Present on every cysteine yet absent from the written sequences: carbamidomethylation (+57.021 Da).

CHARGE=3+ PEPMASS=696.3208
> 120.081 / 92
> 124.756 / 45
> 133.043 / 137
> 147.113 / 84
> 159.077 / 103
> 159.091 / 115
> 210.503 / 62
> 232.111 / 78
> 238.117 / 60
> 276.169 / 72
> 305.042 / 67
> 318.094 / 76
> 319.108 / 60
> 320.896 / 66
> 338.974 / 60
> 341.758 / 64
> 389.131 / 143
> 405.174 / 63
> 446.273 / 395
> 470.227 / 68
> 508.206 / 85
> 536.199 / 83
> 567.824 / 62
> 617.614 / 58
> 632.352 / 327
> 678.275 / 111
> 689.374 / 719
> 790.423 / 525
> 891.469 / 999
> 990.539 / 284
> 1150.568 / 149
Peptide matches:
* ASDDFAAGTTCVTTGWGLTR | 99%
PTMs: only the fixed ones
Formula: C88H135N25O32S
Calculated monoisotopic mass: 2085.9426 Da
Bond coverage: 12 of 19
Cleavage: one end was not made by the enzyme
Order not fixed by the main ion series: A1-S2, G8-T10, G17-L18, T19-R20
Peak identities: immonium F (120.08), immonium C(cam) (133.04), b_2 (159.08), immonium W (159.09), y_2 (276.17), int. SDD (318.09), b_4 (389.13), int. DFAA (405.17), y_4 (446.27), a_5 (508.21), b_5 (536.20), y_5 (632.35), b_7 (678.28), y_6 (689.37), y_7 (790.42), y_8 (891.47), y_9 (990.54), y_10 (1150.57)

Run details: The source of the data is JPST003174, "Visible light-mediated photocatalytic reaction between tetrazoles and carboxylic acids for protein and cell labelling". Cleavage enzyme: trypsin. Precursors were fragmented using HCD.